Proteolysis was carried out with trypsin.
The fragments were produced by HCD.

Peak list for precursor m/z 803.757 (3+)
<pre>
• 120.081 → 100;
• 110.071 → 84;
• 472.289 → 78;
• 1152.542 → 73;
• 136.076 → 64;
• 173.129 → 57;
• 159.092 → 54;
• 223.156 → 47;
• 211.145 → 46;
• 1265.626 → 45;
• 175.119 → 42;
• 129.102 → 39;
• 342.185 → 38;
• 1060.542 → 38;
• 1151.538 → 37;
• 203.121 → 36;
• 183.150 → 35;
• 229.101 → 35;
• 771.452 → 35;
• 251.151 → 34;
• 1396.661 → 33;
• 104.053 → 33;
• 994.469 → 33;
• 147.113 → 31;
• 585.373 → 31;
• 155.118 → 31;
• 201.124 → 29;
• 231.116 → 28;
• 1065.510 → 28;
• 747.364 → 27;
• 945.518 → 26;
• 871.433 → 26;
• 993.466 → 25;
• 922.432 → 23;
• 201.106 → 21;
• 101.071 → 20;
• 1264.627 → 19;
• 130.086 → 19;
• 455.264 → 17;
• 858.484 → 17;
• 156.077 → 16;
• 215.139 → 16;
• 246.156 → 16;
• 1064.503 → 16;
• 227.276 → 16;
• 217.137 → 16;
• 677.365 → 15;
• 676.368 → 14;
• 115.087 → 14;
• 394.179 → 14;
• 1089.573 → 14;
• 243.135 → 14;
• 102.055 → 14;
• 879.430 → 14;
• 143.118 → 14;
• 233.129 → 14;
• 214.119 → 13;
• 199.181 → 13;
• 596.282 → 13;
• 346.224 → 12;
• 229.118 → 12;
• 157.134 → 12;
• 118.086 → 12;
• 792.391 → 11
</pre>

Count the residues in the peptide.
It contains 20 residues.

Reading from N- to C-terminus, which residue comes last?
Residue: arginine (R).

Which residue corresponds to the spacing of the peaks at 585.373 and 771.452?
The two peaks differ by 186.079; this matches tryptophan (W), residue mass 186.079.

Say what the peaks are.
* 175.119 = y1 +R
* 472.289 = y4 +PLS
* 585.373 = y5 +I
* 771.452 = y6 +W
* 858.484 = y7 +S
* 945.518 = y8 +S
* 1060.542 = y9 +D
* 231.116 = b2 +VM
* 394.179 = b3 +Y
* 879.430 = b7
* 1089.573 = b9 +PL
* 455.264 = y4-NH3
* 203.121 = a2
* 102.055 = E immonium
* 104.053 = M immonium
* 120.081 = F immonium
* 136.076 = Y immonium
* 159.092 = W immonium

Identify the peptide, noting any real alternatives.
VMYLDKEPLFIDSSWIPLSR (99%)

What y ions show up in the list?
y1, y4, y5, y6, y7, y8 and y9.

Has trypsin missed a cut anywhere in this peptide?
Number missed: 1, directly after K6.

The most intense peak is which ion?
m/z 120.081 represents F immonium, namely the immonium ion of phenylalanine.

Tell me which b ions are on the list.
b2, b3, b7 and b9.